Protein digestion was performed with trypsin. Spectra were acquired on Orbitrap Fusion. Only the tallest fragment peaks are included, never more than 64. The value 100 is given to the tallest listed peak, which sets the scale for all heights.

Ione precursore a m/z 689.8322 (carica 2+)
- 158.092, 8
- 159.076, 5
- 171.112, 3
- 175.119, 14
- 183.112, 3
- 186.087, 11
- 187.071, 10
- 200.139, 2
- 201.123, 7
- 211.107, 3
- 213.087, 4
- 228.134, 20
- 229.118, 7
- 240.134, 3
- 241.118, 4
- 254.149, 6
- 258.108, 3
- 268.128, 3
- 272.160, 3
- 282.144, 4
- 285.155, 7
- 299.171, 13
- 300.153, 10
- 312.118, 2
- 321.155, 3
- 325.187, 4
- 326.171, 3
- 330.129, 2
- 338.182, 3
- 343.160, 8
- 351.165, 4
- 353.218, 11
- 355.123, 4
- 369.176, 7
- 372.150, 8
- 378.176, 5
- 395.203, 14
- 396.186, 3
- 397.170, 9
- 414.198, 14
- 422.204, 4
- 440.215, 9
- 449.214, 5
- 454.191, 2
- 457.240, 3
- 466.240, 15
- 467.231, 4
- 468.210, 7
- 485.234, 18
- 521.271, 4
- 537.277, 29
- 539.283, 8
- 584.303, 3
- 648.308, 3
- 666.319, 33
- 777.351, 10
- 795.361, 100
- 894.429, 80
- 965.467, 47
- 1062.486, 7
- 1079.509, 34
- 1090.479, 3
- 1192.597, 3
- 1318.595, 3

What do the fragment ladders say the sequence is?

Precursor: m/z 689.8322; charge: 2+; neutral mass: 1377.650 Da.

y ladder (C-terminus first), start = water + proton (19.018):
y1 175.119: +156.101 = R
y2 338.182: +163.063 = Y
y3 395.203: +57.021 = G
y4 466.240: +71.037 = A
y5 537.277: +71.037 = A
y6 666.319: +129.042 = E
y7 795.361: +129.042 = E
y8 894.429: +99.068 = V
y9 965.467: +71.038 = A
y10 1079.509: +114.042 = N
y11 1192.597: +113.088 = L/I
The gap from the last y ion to the whole peptide (MH+) is 186.06, which corresponds to maybe W, or A + D, or E + G; order not shown

Start at 1.007 (a proton) and follow the b series from the N-terminus:
b 187.071: +186.064 = maybe W, or A + D, or E + G; order not shown
b 300.153: +113.082 = L/I
b 414.198: +114.045 = N
b 485.234: +71.036 = A
b 584.303: +99.069 = V

Together the steps give [186.064 Da]LNAVEEAAGYR, with each open stretch written as its mass. Each L may be isoleucine.

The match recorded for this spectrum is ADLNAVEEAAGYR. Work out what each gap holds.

186.064 Da is AD, whose residues add up to 186.064.
Calculated mass 1377.652 Da; observed 1377.650 Da.

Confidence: confident
Explained peaks: 158.092 y1-NH3+; 159.076 a2+; 171.112 int(AV); 175.119 y1+; 186.087 int(NA); 187.071 b2+; 200.139 int(LN-CO); 201.123 int(DL-CO); 228.134 int(LN); 229.118 int(DL); 272.160 a3+; 282.144 b3-H2O+; 285.155 int(NAV); 299.171 int(LNA); 300.153 b3+; 312.118 int(EEA-H2O); 321.155 y2-NH3+; 330.129 int(EEA); 338.182 y2+; 343.160 int(DLN); 378.176 y3-NH3+; 395.203 y3+; 396.186 b4-H2O+; 397.170 b4-NH3+; 414.198 b4+; 449.214 y4-NH3+; 457.240 a5+; 466.240 y4+; 468.210 b5-NH3+; 485.234 b5+; 537.277 y5+; 584.303 b6+; 648.308 y6-H2O+; 666.319 y6+; 777.351 y7-H2O+; 795.361 y7+; 894.429 y8+; 965.467 y9+; 1062.486 y10-NH3+; 1079.509 y10+; 1192.597 y11+